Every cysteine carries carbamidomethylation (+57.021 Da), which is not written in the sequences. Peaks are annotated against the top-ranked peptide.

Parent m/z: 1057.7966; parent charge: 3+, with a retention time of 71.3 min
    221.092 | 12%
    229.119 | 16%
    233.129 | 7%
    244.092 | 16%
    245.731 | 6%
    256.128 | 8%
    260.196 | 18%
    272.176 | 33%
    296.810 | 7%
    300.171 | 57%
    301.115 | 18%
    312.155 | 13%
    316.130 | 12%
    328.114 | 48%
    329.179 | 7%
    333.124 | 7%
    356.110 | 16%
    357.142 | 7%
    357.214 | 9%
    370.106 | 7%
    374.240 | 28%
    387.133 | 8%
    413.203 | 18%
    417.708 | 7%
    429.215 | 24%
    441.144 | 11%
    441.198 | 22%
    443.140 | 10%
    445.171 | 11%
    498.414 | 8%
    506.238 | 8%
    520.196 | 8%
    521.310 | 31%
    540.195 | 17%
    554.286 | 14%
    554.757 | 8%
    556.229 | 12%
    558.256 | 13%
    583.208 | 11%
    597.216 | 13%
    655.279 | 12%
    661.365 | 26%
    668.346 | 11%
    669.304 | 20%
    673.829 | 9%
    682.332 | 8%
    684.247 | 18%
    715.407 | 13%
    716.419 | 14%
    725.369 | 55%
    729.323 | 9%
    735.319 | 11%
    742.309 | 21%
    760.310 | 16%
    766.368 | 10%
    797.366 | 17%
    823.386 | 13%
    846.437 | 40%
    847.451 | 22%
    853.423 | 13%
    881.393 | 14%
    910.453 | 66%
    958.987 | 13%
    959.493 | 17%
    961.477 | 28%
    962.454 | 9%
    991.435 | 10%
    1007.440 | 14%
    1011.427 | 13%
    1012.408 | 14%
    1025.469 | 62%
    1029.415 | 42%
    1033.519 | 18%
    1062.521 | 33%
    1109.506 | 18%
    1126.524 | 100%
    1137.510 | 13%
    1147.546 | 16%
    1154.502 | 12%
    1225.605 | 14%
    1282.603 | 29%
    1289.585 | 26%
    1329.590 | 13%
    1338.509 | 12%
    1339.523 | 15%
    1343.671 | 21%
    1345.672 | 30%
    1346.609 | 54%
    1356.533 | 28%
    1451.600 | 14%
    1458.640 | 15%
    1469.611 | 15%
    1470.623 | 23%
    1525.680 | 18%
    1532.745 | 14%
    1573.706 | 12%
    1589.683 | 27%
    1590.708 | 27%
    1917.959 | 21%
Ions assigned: y2+ +LK (260.20); y3+ +N (374.24); y4+ +F (521.31); y5+ +M[Oxidation] (668.35); y6+ +G (725.37); y7+ +Q (853.42); y8+ +G (910.45); y9+ +D (1025.47); y10+ +T (1126.52); y11+ +Y (1289.59); y12+ +G (1346.61); y14+ +DQ (1589.68); b2+ +LW (300.17); b3+ +E (429.22); b4+ +E (558.26); b6+ +DS (760.31); b9+ +GPD (1029.42); b12+ +PDD (1356.53); b13+ +L (1469.61); y3-NH3+ (357.21); y6-CH4SO+ (661.37); y9-CH4SO+ (961.48); y10-CH4SO+ (1062.52); y10-NH3+ (1109.51); y10-H2O++ (554.76); y12-CH4SO+ (1282.60); y12-NH3+ (1329.59); y13-NH3++ (729.32); b5-H2O+ (655.28); b6-H2O+ (742.31); b12-H2O+ (1338.51); b13-H2O+ (1451.60); a2+ (272.18); int GY (221.09); int DL (229.12); int DQ (244.09); int DQG (301.12); int WE (316.13); int DPD (328.11); int QGM[Oxidation] (333.12); int DSGP (357.14); int PDDL (441.20); int DPDD (443.14); int WEE (445.17); int PDPDD (540.20); int PDDLL (554.29); b12-H2O+ isotope (1339.52); b13+ isotope (1470.62)
Plausible peptides:
  LWEEDSGPDPDDLLDQGYTDGQGM[Oxidation]FNLK (99%)
Calculated mass: 3170.3663 Da | Error: +0.5 ppm | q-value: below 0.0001 | Measured neutral mass: 3170.368 Da

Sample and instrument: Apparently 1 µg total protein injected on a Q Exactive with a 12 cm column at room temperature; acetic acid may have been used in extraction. Enzyme used for proteolysis: trypsin. Spectra were acquired by HCD fragmentation.